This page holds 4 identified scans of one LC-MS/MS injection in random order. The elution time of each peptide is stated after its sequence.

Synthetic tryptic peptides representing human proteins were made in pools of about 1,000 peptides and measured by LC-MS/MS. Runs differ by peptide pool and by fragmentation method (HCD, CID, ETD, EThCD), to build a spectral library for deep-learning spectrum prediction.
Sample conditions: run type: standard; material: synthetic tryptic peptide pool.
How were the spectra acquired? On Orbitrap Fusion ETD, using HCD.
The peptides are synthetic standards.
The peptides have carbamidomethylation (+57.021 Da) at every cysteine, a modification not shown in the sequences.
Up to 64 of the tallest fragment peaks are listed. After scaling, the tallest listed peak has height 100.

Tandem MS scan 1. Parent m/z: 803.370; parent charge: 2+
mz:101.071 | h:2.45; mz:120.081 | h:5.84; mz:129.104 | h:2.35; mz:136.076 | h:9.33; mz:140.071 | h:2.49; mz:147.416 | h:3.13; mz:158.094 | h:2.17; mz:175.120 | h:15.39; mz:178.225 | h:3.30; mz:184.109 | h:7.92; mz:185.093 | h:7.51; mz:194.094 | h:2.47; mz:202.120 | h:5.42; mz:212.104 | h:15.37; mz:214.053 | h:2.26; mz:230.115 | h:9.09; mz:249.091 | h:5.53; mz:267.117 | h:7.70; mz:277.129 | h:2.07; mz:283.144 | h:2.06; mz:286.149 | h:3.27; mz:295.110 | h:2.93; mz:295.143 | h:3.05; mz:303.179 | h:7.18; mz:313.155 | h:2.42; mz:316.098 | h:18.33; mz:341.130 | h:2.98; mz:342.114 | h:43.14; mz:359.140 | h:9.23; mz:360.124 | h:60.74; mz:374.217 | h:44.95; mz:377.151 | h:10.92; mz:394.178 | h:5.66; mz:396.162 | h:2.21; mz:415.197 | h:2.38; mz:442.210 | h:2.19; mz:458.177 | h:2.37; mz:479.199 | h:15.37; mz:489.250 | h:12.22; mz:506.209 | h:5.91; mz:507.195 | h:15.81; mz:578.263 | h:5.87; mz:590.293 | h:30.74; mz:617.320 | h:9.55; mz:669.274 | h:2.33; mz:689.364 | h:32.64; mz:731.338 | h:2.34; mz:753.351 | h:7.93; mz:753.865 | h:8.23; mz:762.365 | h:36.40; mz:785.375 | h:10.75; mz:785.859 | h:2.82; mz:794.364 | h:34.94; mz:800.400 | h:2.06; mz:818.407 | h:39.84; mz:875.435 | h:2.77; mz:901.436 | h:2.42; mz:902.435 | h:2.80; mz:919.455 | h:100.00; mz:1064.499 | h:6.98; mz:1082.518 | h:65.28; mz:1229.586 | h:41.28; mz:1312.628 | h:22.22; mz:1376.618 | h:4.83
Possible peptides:
* QTM(+15.99)FYTEVTDAQR (prob. 0.99)
Marked peaks: 101.071: a1, 120.081: immonium F, 136.076: immonium Y, 158.094: y1-NH3, 175.120: y1, 202.120: a2, 212.104: b2-H2O, 230.115: b2, 249.091: int(TM(+15.99)), 267.117: int(M(+15.99)F-CO), 286.149: y2-NH3, 295.110: int(M(+15.99)F), 303.179: y2, 313.155: b3-CH4SO, 359.140: b3-H2O, 360.124: b3-NH3, 374.217: y3, 377.151: b3, 396.162: int(TM(+15.99)F), 458.177: int(M(+15.99)FY), 489.250: y4, 506.209: b4-H2O, 507.195: b4-NH3, 590.293: y5, 669.274: b5-H2O, 689.364: y6, 794.364: precursor-H2O++, 800.400: y7-H2O, 818.407: y7, 901.436: y8-H2O, 902.435: y8-NH3, 919.455: y8, 1064.499: y9-H2O, 1082.518: y9, 1229.586: y10, 1312.628: y11-CH4SO, 1376.618: y11
Retention time: 32.3 min

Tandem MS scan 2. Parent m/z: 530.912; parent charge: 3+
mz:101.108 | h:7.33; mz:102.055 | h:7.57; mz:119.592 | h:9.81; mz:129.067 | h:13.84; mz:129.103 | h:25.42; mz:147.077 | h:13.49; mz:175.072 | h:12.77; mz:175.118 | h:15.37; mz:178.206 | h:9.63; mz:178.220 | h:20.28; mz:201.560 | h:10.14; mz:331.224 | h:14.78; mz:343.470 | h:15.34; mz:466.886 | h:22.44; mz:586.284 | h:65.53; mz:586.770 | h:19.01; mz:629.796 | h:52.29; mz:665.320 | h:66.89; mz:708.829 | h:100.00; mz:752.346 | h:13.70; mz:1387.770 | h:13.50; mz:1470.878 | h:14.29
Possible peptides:
* SSSASPQEQDQDRR (prob. 0.99)
Marked peaks: 102.055: immonium E, 147.077: a2, 175.072: b2, 175.118: y1, 331.224: y2, 586.284: y9++, 629.796: y10++, 665.320: y11++, 708.829: b13++, 752.346: y13++
Retention time: 9.9 min

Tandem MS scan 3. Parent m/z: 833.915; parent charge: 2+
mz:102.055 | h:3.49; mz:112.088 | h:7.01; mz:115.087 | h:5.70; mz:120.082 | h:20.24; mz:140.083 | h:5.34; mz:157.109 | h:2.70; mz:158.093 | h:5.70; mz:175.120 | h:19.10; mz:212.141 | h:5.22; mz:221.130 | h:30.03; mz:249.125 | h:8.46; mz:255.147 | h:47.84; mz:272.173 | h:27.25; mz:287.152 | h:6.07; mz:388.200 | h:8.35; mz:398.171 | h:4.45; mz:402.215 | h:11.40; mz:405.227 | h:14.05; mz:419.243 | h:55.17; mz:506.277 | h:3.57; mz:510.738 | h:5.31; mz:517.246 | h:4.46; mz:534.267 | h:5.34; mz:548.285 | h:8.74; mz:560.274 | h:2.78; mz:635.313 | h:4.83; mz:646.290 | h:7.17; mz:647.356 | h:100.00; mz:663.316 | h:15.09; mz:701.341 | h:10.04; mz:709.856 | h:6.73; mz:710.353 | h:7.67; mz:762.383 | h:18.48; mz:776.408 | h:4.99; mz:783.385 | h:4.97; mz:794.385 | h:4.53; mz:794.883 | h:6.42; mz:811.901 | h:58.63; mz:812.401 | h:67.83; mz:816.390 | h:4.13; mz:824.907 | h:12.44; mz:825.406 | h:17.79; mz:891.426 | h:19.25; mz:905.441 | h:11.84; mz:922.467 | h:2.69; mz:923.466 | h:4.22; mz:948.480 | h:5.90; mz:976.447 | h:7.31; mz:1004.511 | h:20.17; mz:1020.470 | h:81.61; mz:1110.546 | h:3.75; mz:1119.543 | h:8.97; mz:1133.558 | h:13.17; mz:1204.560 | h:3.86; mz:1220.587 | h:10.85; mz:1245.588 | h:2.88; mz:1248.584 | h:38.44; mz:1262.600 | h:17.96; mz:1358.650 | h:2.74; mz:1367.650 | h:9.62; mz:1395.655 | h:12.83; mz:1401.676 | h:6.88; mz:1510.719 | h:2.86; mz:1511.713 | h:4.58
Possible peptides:
* TFREEIEDVEFPR (prob. 0.99)
Marked peaks: 102.055: immonium E, 112.088: immonium R-NH3, 120.082: immonium F, 157.109: y1-H2O, 158.093: y1-NH3, 175.120: y1, 221.130: a2, 249.125: b2, 255.147: y2-NH3, 272.173: y2, 388.200: b3-NH3, 402.215: y3-NH3, 405.227: b3, 419.243: y3, 506.277: a4, 510.738: b8++, 517.246: b4-NH3, 534.267: b4, 548.285: y4, 560.274: b9++, 635.313: a5, 646.290: b5-NH3, 647.356: y5, 663.316: b5, 701.341: y11-NH3++, 709.856: y11++, 710.353: y11++ isotope, 762.383: y6, 783.385: y12++, 824.907: precursor-H2O++, 825.406: precursor-NH3++, 891.426: y7, 905.441: b7, 1004.511: y8, 1020.470: b8, 1119.543: b9, 1133.558: y9, 1220.587: a10, 1248.584: b10, 1262.600: y10, 1367.650: a11, 1395.655: b11, 1401.676: y11-NH3
Retention time: 40.2 min

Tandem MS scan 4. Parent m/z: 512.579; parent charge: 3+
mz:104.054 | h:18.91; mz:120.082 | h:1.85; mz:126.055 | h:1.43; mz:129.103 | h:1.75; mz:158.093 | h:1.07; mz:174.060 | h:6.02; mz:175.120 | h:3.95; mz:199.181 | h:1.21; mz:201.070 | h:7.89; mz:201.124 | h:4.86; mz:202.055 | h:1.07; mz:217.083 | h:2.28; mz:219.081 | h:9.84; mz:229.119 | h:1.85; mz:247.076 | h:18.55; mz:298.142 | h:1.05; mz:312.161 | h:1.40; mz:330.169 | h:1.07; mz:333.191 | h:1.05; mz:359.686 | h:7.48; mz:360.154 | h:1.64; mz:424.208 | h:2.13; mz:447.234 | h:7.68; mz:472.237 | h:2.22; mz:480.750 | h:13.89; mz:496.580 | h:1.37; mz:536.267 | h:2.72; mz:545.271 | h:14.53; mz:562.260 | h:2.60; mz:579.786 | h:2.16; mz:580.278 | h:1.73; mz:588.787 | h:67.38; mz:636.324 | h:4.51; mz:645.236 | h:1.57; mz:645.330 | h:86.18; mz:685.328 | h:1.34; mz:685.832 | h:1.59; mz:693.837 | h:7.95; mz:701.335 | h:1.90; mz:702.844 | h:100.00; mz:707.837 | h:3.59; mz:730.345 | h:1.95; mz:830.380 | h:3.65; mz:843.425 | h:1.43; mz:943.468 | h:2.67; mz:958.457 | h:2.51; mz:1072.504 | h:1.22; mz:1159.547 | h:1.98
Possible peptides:
* MDLSELERDNTGR (prob. 0.99)
Marked peaks: 104.054: immonium M, 158.093: y1-NH3, 175.120: y1, 201.124: int(LS), 217.083: int(SE), 219.081: a2, 229.119: int(DL), 247.076: b2, 312.161: int(LSE-H2O), 330.169: int(LSE), 333.191: y3, 359.686: y6++, 424.208: y7++, 447.234: y4, 472.237: y8-NH3++, 480.750: y8++, 536.267: y9-H2O++, 545.271: y9++, 562.260: y5, 579.786: y10-H2O++, 580.278: y10-NH3++, 588.787: y10++, 636.324: y11-H2O++, 645.330: y11++, 693.837: y12-H2O++, 701.335: y6-NH3, 702.844: y12++, 830.380: y7-NH3, 943.468: y8-NH3, 1159.547: y10-NH3
Retention time: 33.7 min